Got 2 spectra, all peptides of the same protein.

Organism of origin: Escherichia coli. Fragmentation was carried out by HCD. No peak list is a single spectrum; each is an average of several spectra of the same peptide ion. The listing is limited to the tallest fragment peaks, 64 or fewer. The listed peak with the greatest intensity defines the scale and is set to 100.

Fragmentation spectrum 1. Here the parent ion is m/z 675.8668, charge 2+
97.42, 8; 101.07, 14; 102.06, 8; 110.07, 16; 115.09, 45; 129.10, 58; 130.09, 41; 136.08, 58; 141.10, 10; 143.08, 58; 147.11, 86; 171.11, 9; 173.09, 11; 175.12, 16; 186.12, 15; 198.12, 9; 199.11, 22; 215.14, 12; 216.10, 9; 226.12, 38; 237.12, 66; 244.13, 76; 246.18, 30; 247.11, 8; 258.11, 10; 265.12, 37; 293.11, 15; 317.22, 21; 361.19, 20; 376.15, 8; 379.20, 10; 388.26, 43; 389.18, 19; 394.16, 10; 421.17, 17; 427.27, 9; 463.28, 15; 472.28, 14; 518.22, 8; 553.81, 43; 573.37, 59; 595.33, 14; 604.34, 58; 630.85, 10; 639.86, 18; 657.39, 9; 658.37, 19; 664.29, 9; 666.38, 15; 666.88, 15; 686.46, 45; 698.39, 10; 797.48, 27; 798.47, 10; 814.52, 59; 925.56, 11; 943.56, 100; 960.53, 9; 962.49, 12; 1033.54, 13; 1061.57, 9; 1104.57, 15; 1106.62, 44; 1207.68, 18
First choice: AATYEQIK(+58.01)AAVK
Posterior probability: 99%
Also possible: n/a
Ions assigned: 101.07 [immonium Q]; 102.06 [immonium E]; 115.09 [a2]; 129.10 [y1-H2O]; 130.09 [y1-NH3]; 136.08 [immonium Y]; 143.08 [b2]; 147.11 [y1]; 226.12 [b3-H2O]; 244.13 [b3]; 246.18 [y2]; 317.22 [y3]; 376.15 [int(TYE-H2O)]; 388.26 [y4]; 389.18 [b4-H2O]; 394.16 [int(TYE)]; 421.17 [int(YEQ)]; 518.22 [b5-H2O]; 664.29 [b6]; 798.47 [y7-NH3]

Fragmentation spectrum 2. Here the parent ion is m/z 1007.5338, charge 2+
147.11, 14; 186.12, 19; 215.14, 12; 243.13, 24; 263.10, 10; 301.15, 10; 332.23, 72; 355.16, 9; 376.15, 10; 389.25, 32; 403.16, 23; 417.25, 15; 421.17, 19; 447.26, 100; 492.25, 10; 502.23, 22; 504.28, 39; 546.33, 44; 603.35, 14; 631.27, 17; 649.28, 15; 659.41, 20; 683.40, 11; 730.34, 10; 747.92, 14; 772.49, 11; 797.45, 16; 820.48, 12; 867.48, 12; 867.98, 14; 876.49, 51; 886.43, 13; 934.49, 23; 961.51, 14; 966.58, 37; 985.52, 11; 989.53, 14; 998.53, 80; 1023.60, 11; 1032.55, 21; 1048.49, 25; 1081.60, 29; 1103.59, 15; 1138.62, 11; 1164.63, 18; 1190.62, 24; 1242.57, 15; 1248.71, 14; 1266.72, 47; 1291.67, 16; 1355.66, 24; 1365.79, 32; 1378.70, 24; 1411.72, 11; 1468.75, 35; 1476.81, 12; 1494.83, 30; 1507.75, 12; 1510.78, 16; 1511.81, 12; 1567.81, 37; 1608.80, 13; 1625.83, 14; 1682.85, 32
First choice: FDGTVEVKDGHLIVNGK(+58.01)K
Posterior probability: 99%
Also possible: n/a
Ions assigned: 147.11 [y1]; 263.10 [b2]; 301.15 [int(KDG)]; 403.16 [b4-H2O]; 421.17 [b4]; 502.23 [b5-H2O]; 504.28 [y4]; 603.35 [y5]; 631.27 [b6-H2O]; 649.28 [b6]; 683.40 [y12(2+)]; 730.34 [b7-H2O]; 747.92 [y13(2+)]; 797.45 [y14(2+)]; 867.48 [y16-H2O(2+)]; 867.98 [y16-NH3(2+)]; 876.49 [y16(2+)]; 934.49 [b17(2+)]; 966.58 [y8]; 998.53 [precursor-H2O(2+)]; 1023.60 [y9]; 1048.49 [b10]; 1138.62 [y10]; 1248.71 [y11-H2O]; 1266.72 [y11]; 1365.79 [y12]; 1411.72 [b13]; 1476.81 [y13-H2O]; 1494.83 [y13]; 1510.78 [b14]; 1511.81 [b14 isotope]

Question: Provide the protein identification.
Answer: Glyceraldehyde-3-phosphate dehydrogenase A (gapA, P0A9B2).

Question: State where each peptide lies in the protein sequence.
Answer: FDGTVEVKDGHLIVNGKK (54-71), AATYEQIKAAVK (250-261).

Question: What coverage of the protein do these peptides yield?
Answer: Residues covered: 30; residues in the protein: 331; coverage: 9%.